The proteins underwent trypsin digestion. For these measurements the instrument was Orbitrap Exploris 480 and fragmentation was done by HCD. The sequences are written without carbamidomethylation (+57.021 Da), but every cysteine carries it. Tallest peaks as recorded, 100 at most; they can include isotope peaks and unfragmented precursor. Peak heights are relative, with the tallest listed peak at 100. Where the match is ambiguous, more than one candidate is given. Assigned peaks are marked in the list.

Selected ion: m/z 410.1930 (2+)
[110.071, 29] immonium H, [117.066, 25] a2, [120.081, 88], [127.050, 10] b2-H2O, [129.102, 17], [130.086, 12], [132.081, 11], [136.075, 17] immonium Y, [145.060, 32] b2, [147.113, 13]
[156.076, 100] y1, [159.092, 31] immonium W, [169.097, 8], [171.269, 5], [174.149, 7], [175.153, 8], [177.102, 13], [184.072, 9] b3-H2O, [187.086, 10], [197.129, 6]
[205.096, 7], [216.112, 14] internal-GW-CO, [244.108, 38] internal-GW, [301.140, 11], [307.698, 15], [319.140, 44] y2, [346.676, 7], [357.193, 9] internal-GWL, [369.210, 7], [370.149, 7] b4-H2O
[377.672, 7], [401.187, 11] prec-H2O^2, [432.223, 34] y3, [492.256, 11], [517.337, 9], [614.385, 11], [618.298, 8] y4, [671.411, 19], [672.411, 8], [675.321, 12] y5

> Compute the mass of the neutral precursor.
818.371 Da [(m/z − 1.00728) × 2].

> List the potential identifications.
{"GSGWLYH": 0.99}